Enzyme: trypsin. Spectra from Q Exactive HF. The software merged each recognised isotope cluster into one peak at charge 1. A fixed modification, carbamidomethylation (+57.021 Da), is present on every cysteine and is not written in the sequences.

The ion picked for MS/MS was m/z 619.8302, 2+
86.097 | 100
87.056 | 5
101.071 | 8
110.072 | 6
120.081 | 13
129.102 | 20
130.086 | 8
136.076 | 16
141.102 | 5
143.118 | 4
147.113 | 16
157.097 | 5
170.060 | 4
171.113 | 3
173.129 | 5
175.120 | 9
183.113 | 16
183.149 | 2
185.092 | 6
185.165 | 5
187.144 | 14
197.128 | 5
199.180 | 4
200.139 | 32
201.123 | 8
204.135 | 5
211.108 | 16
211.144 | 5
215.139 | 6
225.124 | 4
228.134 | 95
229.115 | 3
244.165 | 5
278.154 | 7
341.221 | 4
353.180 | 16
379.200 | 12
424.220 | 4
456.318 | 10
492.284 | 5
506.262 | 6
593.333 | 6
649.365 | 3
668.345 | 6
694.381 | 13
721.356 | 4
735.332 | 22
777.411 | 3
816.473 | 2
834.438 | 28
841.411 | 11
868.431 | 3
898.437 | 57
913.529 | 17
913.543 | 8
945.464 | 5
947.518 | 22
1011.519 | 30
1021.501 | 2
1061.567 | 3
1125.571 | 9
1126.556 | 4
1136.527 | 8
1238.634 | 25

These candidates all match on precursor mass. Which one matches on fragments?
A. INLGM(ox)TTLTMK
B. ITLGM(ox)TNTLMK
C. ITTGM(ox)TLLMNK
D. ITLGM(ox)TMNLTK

Answer A: INLGM(ox)TTLTMK. Matched b and y ions stand at 13 for A, 5 for B, 3 for C and 3 for D.

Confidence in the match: firm
Labelled peaks: y1 +K (147.113) | y2 +M (278.154) | y3 +T (379.200) | y4 +L (492.284) | y5 +T (593.333) | y6 +T (694.381) | y7 +M(ox) (841.411) | y8 +G (898.437) | y9 +L (1011.519) | y9 2+ (506.262) | y10 +N (1125.571) | b2 +IN (228.134) | b3 +L (341.221) | y1-H2O (129.102) | y1-NH3 (130.086) | y7-CH4SO (777.411) | y8-CH4SO (834.438) | y9-CH4SO (947.518) | y10-CH4SO (1061.567) | b2-NH3 (211.108) | a2 (200.139) | int(LG-CO) (143.118) | int(LG) (171.113) | int(TL-CO) (187.144) | int(TL-H2O) (197.128) | int(TL) (215.139) | imm L/I (86.097) | imm N (87.056)